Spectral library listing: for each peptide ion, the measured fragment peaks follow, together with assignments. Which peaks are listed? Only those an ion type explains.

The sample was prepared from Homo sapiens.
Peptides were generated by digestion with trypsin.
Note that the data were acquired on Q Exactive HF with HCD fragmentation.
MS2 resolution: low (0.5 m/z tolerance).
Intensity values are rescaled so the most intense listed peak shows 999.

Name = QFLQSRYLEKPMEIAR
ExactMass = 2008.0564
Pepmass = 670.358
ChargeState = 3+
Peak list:
120.20 [360] [imm. F]
157.14 [154] [y1-H2O]
175.12 [695] [y1]
229.19 [139] [y2-NH3]
248.17 [535] [a2]
258.20 [396] [b2-H2O]
276.12 [533] [b2]
359.20 [162] [y3]
361.28 [542] [a3]
488.26 [197] [y4]
638.53 [352] [b10-H2O++]
647.58 [726] [b10++]
801.90 [161] [y13-H2O++]
940.89 [294] [y15++]
1036.45 [874] [b8]
1037.46 [427] [b8 isotope]
1147.56 [225] [b9-H2O]
1148.55 [335] [b9-NH3]
1165.59 [999] [b9]
1166.61 [881] [b9 isotope]
1293.64 [938] [b10]
1294.68 [419] [b10 isotope]
$$$$
ID confidence: 98%